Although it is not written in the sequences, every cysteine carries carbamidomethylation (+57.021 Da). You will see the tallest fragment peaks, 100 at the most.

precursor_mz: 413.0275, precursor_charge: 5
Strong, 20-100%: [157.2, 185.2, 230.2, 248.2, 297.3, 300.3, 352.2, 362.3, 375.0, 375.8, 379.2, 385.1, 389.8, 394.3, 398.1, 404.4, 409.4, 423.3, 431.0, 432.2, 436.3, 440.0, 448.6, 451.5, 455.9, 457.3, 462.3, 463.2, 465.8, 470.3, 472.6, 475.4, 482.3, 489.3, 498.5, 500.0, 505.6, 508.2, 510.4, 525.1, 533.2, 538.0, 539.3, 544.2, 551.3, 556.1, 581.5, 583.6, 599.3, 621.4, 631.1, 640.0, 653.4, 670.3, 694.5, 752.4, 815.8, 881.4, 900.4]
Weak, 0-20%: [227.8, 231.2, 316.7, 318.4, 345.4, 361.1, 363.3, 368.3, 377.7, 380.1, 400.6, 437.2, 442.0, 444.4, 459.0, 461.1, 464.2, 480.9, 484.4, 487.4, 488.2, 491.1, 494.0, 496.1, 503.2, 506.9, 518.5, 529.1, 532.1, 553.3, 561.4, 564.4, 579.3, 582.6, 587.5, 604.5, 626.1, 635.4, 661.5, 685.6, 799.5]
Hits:
- ALGGKHQIKEVTEAHVDTK: near certain, 99%
PTMs: none
Theoretical neutral mass: 2060.1015 Da
Error: -0.2 ppm
Source protein: Glutamine amidotransferase-like class 1 domain-containing protein 3, mitochondrial (GATD3, A0ABM5FY16)
Protein's organism: Pogona vitticeps
Annotated peaks: 248.2 is y2, 462.3 is y4, 599.3 is y5, 670.3 is y6, 799.5 is y7, 900.4 is y8, 685.6 is y12 2+, 185.2 is b2, 564.4 is b6, 581.5 is b11 2+, 157.2 is a2, 500.0 is y13 3+ or y9 2+

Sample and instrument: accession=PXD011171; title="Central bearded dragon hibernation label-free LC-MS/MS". This sample is of Pogona vitticeps origin. The protease here was trypsin. The data come from Orbitrap Fusion Lumos. Expect fragment mass errors of up to 0.5 m/z.